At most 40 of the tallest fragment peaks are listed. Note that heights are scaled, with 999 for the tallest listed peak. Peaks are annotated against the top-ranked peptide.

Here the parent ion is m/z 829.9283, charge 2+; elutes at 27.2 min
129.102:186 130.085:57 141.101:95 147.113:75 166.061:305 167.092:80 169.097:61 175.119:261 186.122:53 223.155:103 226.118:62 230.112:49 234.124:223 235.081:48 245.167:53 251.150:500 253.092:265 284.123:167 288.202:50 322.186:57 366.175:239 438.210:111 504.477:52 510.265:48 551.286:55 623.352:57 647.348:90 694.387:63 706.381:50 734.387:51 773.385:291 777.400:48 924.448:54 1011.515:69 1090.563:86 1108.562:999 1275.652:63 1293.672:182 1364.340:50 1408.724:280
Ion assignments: y10 = 1108.562, b2 = 251.150, y13²⁺ = 773.385, y12 = 1408.724, int(HD) = 253.092, y1 = 175.119, b3 = 366.175, y11 = 1293.672, int(HDK[+57.0215]) = 438.210, a2 = 223.155, y11²⁺ = 647.348, y10-H2O = 1090.563, y9 = 1011.515, y11-H2O = 1275.652, y6 = 694.387, y2 = 322.186, y5 = 623.352, b4 = 551.286, y4 = 510.265
ID: IHDK[+57.0215]PSTEAITSFR (prob. 90%)
Monoisotopic mass: 1657.8424 Da | Explained intensity: 67% | Protein: Ribonuclease R (rnr, P21499) | Taxon: Escherichia coli | Observed mass: 1657.842 Da | Residues whose order the peaks leave open: S6-E8, T11-S12

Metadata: The analysed material came from Escherichia coli. The proteins were cleaved with trypsin. The instrument in this experiment was Q Exactive; ions were fragmented by HCD.